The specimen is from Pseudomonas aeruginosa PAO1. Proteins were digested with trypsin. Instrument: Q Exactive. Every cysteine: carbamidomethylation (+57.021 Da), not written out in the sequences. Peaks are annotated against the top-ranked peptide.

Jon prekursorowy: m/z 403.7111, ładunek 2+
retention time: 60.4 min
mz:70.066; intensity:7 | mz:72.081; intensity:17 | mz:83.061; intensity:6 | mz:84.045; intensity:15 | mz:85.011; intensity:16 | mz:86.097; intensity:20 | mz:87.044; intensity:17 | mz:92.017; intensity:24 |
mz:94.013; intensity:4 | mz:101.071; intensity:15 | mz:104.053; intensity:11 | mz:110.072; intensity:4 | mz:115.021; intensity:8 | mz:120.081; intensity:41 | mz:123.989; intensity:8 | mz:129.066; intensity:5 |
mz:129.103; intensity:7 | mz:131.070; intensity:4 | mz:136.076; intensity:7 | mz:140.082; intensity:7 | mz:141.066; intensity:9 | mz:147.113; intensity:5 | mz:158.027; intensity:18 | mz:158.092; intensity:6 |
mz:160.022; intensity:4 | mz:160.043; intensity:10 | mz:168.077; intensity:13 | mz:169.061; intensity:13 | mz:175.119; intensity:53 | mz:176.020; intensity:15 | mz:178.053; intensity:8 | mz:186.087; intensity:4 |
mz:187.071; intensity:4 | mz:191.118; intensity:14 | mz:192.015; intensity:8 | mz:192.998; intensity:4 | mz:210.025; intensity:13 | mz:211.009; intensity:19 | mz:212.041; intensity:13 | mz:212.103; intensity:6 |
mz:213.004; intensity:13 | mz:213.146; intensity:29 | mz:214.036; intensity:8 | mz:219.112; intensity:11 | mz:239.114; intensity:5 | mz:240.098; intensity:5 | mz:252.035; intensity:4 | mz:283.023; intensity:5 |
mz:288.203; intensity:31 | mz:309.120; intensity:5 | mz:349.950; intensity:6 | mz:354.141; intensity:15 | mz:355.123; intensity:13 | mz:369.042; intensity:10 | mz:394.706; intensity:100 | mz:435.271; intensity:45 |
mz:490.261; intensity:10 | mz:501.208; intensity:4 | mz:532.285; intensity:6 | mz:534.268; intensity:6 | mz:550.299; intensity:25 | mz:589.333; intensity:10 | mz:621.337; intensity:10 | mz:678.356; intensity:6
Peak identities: 175.119 (y1 +R) | 288.203 (y2 +L) | 435.271 (y3 +F) | 550.299 (y4 +D) | 621.337 (y5 +A) | 678.356 (y6 +G) | 186.087 (b2 +QG) | 532.285 (y4-H2O) | 168.077 (b2-H2O) | 169.061 (b2-NH3) | 239.114 (b3-H2O) | 240.098 (b3-NH3) | 354.141 (b4-H2O) | 355.123 (b4-NH3) | 501.208 (b5-H2O) | 101.071 (a1) | 158.092 (a2) | 394.706 (p-H2O++) | 129.066 (int(GA)) | 187.071 (int(AD)) | 84.045 (imm. Q-NH3) | 86.097 (imm. L/I) | 120.081 (imm. F)
Peptide: QGADFLR
Posterior probability: 0.99
Other candidates: none
Modified residues: none
Calculated mass: 805.4083 Da
Precursor mass error: -0.7 ppm
Bonds covered: 6 of 6
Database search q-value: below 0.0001
Source protein: Elongation factor G 2 (fusB, Q9I244)
Position in protein: 148-154
Observed mass: 805.408 Da
Residues whose order the peaks leave open: none